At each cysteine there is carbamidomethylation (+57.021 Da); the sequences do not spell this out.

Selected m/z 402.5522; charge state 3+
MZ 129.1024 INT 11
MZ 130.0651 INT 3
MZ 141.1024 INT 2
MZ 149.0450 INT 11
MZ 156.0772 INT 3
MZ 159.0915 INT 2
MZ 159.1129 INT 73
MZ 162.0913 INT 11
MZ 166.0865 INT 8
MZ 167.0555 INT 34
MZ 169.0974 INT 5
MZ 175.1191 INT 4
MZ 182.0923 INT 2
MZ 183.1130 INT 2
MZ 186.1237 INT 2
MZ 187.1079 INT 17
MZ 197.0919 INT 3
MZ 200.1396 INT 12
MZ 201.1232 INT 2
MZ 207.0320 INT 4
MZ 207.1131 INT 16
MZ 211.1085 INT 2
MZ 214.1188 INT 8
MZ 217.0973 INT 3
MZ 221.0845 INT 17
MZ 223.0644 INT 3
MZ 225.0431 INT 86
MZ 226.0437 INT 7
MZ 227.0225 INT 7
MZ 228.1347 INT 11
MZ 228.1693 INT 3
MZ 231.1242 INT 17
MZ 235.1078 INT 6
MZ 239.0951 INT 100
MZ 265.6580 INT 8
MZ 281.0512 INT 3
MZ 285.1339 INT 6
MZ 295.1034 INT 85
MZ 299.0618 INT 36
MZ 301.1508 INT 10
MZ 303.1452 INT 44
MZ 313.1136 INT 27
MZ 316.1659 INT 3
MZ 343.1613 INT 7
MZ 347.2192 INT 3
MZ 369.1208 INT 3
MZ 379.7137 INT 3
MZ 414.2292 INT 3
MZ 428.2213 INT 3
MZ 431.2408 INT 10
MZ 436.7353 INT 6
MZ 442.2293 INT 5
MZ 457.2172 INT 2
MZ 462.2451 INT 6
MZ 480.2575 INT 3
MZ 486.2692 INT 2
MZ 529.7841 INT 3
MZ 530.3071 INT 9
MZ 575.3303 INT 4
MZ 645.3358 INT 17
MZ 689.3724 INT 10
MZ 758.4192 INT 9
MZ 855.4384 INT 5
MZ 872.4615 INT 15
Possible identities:
- FSVNLDVKHF, secure
Modified residues: none
Chemical formula: C57H84N14O15
Mass error: +8.9 ppm
Matched intensity: 24%
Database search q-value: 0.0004
Protein: Alpha-crystallin B chain (CRYAB, P02511)
Organism: Homo sapiens
Termini: one end was not made by the enzyme
Assignments: y1 at 166.0865, a2 at 207.1131, b2-H2O at 217.0973, b2 at 235.1078, y4^2+ at 265.6580, y2-H2O at 285.1339, int. SVN at 301.1508, y2 at 303.1452, b3-H2O at 316.1659, int. NLD at 343.1613, y6^2+ at 379.7137, y7-NH3^2+ at 428.2213, y3 at 431.2408, y7^2+ at 436.7353, int. VNLD at 442.2293, int. DVKH at 480.2575, y8^2+ at 486.2692, y9^2+ at 529.7841, y4 at 530.3071, y5 at 645.3358, y6 at 758.4192, y7-NH3 at 855.4384, y7 at 872.4615

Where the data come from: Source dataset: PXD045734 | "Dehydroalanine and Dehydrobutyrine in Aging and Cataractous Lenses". Organism of origin: Homo sapiens. Sample conditions: material: lens fiber cells; extract: urea-soluble fraction; lens region: inner nucleus. Protein cleavage by trypsin. Spectra from Q Exactive, fragmentation method HCD.